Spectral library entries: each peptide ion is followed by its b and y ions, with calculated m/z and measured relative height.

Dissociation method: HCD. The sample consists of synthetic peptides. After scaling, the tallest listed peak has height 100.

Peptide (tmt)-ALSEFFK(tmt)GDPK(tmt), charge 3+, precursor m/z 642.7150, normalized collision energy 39
m/z 301.2073, ab 16, assignment b1
m/z 376.2757, ab 6, assignment y1
m/z 414.2914, ab 8, assignment b2
m/z 473.3285, ab 100, assignment y2
m/z 501.3234, ab 4, assignment b3
m/z 501.8210, ab 2, assignment y5++
m/z 575.3552, ab 2, assignment y6++
m/z 630.3660, ab 9, assignment b4
m/z 641.3840, ab 3, assignment b7++
m/z 645.3769, ab 4, assignment y4
m/z 648.8895, ab 2, assignment y7++
m/z 669.8947, ab 1, assignment b8++
m/z 727.4082, ab 29, assignment b9++
m/z 756.9268, ab 2, assignment y9++
m/z 777.4344, ab 4, assignment b5
m/z 813.4688, ab 1, assignment y10++
m/z 924.5028, ab 2, assignment b6

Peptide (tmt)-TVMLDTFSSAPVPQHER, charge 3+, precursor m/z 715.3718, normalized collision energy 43
m/z 175.1190, ab 27, assignment y1
m/z 304.1616, ab 9, assignment y2
m/z 331.2179, ab 32, assignment b1
m/z 333.6695, ab 11, assignment y5++
m/z 430.2863, ab 66, assignment b2
m/z 441.2205, ab 20, assignment y3
m/z 561.3268, ab 100, assignment b3
m/z 569.2791, ab 9, assignment y4
m/z 666.3318, ab 62, assignment y5
m/z 674.4108, ab 36, assignment b4
m/z 765.4002, ab 5, assignment y6
m/z 789.4378, ab 92, assignment b5
m/z 862.4530, ab 59, assignment y7
m/z 890.4855, ab 30, assignment b6
m/z 933.4901, ab 7, assignment y8
m/z 1020.5221, ab 8, assignment y9
m/z 1037.5538, ab 1, assignment b7
m/z 1107.5542, ab 8, assignment y10
m/z 1124.5859, ab 1, assignment b8

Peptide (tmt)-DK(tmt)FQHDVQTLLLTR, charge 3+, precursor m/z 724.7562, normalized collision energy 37
m/z 175.1190, ab 31, assignment y1
m/z 276.1666, ab 4, assignment y2
m/z 345.1971, ab 20, assignment b1
m/z 351.7312, ab 5, assignment b2++
m/z 389.2507, ab 5, assignment y3
m/z 425.2654, ab 10, assignment b3++
m/z 489.2946, ab 33, assignment b4++
m/z 502.3347, ab 7, assignment y4
m/z 557.8241, ab 16, assignment b5++
m/z 598.3433, ab 7, assignment y10++
m/z 615.3376, ab 100, assignment b6++
m/z 664.8718, ab 21, assignment b7++
m/z 702.4550, ab 5, assignment b2
m/z 716.4665, ab 15, assignment y6
m/z 728.9011, ab 22, assignment b8++
m/z 779.4249, ab 15, assignment b9++
m/z 835.9670, ab 15, assignment b10++
m/z 844.5251, ab 25, assignment y7
m/z 849.5234, ab 5, assignment b3
m/z 892.5090, ab 8, assignment b11++
m/z 914.5358, ab 17, assignment y13++
m/z 943.5935, ab 45, assignment y8
m/z 977.5820, ab 11, assignment b4
m/z 1058.6205, ab 25, assignment y9
m/z 1195.6793, ab 14, assignment y10
m/z 1323.7379, ab 4, assignment y11
m/z 1470.8064, ab 3, assignment y12

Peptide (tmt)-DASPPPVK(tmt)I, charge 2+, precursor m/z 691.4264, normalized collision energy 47
m/z 343.2441, ab 4, assignment y4++
m/z 345.1971, ab 100, assignment b1
m/z 391.7705, ab 7, assignment y5++
m/z 416.2343, ab 49, assignment b2
m/z 440.2969, ab 1, assignment y6++
m/z 489.3598, ab 28, assignment y2
m/z 503.2663, ab 52, assignment b3
m/z 588.4282, ab 5, assignment y3
m/z 600.3190, ab 7, assignment b4
m/z 685.4810, ab 25, assignment y4
m/z 697.3718, ab 2, assignment b5
m/z 782.5338, ab 27, assignment y5
m/z 879.5865, ab 9, assignment y6

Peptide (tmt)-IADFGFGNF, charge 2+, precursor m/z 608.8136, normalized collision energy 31
m/z 166.0863, ab 7, assignment y1
m/z 280.1292, ab 4, assignment y2
m/z 337.1506, ab 1, assignment y3
m/z 343.2543, ab 4, assignment b1
m/z 414.2914, ab 3, assignment b2
m/z 529.3184, ab 25, assignment b3
m/z 676.3867, ab 15, assignment b4
m/z 733.4082, ab 100, assignment b5
m/z 880.4766, ab 24, assignment b6
m/z 937.4981, ab 26, assignment b7
m/z 1051.5410, ab 12, assignment b8

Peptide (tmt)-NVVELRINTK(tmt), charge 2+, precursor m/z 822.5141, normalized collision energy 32
m/z 344.2131, ab 52, assignment b1
m/z 376.2757, ab 100, assignment y1
m/z 443.2816, ab 52, assignment b2
m/z 487.3214, ab 56, assignment y6++
m/z 542.3500, ab 22, assignment b3
m/z 584.3560, ab 11, assignment b8++
m/z 591.3663, ab 11, assignment y3
m/z 634.8798, ab 7, assignment b9++
m/z 650.9111, ab 7, assignment y9++
m/z 671.3926, ab 52, assignment b4
m/z 704.4504, ab 22, assignment y4
m/z 784.4766, ab 11, assignment b5
m/z 860.5515, ab 11, assignment y5
m/z 940.5778, ab 15, assignment b6
m/z 973.6356, ab 33, assignment y6
m/z 1102.6782, ab 15, assignment y7
m/z 1201.7466, ab 22, assignment y8
m/z 1268.7524, ab 15, assignment b9
m/z 1300.8149, ab 11, assignment y9

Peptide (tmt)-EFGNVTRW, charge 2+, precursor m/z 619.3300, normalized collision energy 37
m/z 205.0972, ab 24, assignment y1
m/z 359.2128, ab 30, assignment b1
m/z 361.1983, ab 4, assignment y2
m/z 462.2459, ab 5, assignment y3
m/z 506.2812, ab 15, assignment b2
m/z 517.2850, ab 22, assignment b7++
m/z 561.3143, ab 3, assignment y4
m/z 563.3027, ab 18, assignment b3
m/z 675.3573, ab 4, assignment y5
m/z 677.3456, ab 100, assignment b4
m/z 732.3787, ab 14, assignment y6
m/z 776.4140, ab 45, assignment b5
m/z 877.4617, ab 25, assignment b6
m/z 879.4471, ab 47, assignment y7